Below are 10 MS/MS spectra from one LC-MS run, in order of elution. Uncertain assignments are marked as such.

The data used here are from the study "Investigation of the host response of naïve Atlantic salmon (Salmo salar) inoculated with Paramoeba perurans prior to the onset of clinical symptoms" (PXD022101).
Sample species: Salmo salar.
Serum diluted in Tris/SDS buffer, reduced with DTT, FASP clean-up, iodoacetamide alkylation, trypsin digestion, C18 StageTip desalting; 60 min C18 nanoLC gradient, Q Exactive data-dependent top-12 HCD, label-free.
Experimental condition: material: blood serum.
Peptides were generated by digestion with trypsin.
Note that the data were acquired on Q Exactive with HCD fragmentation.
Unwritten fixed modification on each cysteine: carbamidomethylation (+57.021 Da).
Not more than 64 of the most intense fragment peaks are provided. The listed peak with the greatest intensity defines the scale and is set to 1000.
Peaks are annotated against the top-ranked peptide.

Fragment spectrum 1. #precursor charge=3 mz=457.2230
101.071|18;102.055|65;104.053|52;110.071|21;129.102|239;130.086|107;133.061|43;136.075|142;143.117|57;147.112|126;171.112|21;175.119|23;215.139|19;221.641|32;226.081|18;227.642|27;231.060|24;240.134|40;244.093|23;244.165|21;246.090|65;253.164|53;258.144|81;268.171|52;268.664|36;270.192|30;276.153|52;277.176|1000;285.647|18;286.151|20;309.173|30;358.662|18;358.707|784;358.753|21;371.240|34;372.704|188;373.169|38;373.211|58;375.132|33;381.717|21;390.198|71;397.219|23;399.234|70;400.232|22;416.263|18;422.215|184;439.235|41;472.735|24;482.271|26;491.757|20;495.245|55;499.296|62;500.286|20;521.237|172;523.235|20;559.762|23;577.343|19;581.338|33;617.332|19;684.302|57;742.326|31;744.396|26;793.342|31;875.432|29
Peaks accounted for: -
Shortlist: unknown

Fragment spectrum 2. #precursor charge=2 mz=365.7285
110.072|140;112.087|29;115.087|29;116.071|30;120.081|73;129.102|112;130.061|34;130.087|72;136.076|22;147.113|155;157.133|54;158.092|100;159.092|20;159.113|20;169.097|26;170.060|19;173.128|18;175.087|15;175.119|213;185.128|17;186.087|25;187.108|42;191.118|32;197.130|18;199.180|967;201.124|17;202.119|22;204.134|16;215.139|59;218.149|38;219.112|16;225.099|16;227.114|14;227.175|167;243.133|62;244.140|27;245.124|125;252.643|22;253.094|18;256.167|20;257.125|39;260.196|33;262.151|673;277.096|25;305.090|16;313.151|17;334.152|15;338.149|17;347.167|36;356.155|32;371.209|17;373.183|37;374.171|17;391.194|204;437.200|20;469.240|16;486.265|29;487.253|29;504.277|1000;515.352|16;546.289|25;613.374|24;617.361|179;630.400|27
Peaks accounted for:
y1 +K: 147.113
y2 +A: 218.149
y6: 504.277
y6^2: 252.643
y7 +L: 617.361
b2 +LL: 227.175
y1-H2O: 129.102
y1-NH3: 130.087
y2-NH3: 201.124
y6-H2O: 486.265
y6-NH3: 487.253
a2: 199.180
Shortlist:
1. LLSGAAAK, probability 40%
2. anything else, probability 60%

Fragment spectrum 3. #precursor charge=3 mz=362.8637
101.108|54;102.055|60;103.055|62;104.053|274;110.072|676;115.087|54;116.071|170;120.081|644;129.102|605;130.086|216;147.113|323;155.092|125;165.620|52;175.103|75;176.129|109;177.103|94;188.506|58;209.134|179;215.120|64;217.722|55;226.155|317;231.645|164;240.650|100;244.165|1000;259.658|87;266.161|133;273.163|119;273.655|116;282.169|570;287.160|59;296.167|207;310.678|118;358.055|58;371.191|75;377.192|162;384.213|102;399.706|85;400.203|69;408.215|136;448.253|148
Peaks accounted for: -
Shortlist: unknown

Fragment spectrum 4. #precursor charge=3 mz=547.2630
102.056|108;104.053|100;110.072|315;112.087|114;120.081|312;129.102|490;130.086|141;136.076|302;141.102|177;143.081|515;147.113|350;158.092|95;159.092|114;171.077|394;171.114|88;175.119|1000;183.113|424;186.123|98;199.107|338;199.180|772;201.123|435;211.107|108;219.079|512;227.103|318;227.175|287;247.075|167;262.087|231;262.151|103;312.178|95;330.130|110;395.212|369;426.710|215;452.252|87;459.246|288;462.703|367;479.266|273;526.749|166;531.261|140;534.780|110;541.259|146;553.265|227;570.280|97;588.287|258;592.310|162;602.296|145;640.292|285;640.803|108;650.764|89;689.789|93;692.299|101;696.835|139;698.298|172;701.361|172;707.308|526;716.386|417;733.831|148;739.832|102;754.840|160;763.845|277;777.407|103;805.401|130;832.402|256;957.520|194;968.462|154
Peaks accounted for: -
Shortlist: none found

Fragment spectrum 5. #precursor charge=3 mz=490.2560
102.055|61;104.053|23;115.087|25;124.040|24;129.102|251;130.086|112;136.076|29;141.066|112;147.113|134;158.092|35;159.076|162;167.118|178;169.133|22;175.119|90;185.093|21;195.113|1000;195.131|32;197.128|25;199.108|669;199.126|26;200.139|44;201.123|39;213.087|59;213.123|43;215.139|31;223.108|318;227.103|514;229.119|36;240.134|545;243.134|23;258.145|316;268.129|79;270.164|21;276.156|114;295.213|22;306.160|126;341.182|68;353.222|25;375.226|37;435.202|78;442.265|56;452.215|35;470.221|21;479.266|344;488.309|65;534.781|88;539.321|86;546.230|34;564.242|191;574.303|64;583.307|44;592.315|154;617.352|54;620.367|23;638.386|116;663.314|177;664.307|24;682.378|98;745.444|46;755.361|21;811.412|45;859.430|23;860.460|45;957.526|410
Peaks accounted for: -
Shortlist: no reliable match

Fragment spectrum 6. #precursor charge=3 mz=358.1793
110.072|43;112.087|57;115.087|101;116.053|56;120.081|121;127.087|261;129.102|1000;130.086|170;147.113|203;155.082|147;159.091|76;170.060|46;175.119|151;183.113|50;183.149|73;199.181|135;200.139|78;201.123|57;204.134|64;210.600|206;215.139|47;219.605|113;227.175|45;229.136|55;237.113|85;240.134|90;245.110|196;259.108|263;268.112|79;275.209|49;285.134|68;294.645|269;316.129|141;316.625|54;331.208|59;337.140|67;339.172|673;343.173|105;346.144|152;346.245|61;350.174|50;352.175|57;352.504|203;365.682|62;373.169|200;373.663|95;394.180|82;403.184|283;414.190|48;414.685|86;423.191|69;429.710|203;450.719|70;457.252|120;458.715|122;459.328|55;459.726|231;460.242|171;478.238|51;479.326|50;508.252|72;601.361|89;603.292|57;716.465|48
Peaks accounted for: -
Shortlist: not identified

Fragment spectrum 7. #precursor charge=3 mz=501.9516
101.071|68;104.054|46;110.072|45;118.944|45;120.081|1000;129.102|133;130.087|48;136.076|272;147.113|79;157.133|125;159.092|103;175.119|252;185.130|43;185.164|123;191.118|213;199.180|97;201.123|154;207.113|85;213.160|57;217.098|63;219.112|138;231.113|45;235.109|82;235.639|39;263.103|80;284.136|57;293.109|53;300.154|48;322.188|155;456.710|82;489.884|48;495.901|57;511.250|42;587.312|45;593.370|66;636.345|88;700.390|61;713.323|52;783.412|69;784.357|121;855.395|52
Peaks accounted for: -
Shortlist: unknown

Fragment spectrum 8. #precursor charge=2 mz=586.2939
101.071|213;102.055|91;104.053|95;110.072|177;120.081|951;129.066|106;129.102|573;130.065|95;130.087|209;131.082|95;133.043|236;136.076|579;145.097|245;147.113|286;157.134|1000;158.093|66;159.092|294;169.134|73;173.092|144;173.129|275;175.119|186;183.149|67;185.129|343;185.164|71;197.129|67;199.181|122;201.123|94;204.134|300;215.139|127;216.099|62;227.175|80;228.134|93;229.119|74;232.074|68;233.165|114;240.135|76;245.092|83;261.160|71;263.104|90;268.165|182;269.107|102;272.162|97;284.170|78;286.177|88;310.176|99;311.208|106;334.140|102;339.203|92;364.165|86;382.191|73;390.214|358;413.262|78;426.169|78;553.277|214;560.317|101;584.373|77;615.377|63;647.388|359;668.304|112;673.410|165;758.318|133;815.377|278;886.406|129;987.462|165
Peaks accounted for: -
Shortlist: no peptide assigned

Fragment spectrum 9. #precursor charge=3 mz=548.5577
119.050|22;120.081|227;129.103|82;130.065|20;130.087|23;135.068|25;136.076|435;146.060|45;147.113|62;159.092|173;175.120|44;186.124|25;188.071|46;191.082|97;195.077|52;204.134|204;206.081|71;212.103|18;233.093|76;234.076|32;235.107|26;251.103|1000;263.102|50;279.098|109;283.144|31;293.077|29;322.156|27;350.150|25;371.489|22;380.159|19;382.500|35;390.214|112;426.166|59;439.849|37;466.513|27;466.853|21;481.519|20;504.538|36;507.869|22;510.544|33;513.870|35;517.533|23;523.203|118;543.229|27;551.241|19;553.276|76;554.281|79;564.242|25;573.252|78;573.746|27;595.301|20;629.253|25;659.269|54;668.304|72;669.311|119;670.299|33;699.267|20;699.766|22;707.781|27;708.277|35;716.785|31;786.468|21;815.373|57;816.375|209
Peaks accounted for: -
Shortlist: no reliable match

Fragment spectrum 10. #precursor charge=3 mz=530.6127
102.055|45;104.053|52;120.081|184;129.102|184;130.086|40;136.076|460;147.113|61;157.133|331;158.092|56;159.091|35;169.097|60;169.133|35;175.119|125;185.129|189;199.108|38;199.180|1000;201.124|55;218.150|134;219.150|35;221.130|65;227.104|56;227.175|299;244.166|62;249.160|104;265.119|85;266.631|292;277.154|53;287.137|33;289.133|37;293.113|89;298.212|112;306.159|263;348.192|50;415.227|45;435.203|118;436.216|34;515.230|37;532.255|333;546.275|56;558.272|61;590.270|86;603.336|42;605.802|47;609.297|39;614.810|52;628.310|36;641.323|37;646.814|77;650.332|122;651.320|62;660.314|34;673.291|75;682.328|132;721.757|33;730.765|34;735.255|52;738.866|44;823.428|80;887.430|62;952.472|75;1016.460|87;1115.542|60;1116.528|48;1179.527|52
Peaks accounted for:
y1 +K: 147.113
y10^2: 546.275
y12^2 +SN: 646.814
y13^2 +A: 682.328
y14^2 +L: 738.866
b2 +IL: 227.175
b3 +A: 298.212
b9: 887.430
b12^2 +RQG: 614.810
y1-H2O: 129.102
y1-NH3: 130.086
b12-H2O^2: 605.802
a2: 199.180
Shortlist:
1. ILASNVSDSRQGSQK, probability 90%
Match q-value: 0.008